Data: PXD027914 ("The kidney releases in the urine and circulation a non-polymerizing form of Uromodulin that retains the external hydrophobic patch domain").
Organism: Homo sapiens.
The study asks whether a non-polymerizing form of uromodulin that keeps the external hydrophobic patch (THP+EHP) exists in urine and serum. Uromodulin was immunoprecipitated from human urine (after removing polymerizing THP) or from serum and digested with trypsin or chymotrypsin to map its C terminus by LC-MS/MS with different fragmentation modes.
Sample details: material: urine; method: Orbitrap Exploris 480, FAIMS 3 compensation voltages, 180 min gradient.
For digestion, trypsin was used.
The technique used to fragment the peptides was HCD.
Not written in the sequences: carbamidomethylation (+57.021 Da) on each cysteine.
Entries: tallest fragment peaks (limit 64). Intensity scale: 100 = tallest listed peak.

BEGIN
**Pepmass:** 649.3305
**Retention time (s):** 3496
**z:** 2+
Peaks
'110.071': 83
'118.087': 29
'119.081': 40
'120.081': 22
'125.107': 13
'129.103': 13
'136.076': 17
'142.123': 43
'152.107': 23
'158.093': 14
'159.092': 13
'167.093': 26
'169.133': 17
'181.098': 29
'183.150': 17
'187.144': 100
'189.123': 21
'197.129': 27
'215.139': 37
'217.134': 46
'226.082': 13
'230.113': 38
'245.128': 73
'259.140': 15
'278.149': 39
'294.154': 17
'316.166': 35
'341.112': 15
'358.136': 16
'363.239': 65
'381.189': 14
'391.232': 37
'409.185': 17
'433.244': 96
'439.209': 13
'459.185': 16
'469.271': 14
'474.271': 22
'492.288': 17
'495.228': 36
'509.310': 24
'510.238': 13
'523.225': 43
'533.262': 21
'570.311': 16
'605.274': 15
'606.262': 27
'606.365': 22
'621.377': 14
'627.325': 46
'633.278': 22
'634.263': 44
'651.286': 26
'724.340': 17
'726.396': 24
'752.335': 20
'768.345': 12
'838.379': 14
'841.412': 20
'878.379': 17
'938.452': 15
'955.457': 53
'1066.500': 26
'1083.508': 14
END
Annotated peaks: 118.087 is y1, 189.123 is y2, 433.244 is y4, 570.311 is y5, 627.325 is y6, 726.396 is y7, 841.412 is y8, 955.457 is y9, 1083.508 is y10, 215.139 is b2, 938.452 is y9-NH3, 1066.500 is y10-NH3, 533.262 is y10-H2O^2+, 197.129 is b2-H2O, 187.144 is a2, 294.154 is int VGH, 316.166 is int PFA, 358.136 is int QND, 409.185 is int DVGH, 439.209 is int GHPF, 459.185 is int TQND, 110.071 is Imm-H, 120.081 is Imm-F
Best candidate: LTQNDVGHPFAV [confident]
Modifications: none | Monoisotopic mass: 1296.6463 Da | Intensity explained: 42% | Bonds covered: 9 of 11 | Protein's organism: Homo sapiens | Measured neutral mass: 1296.646 Da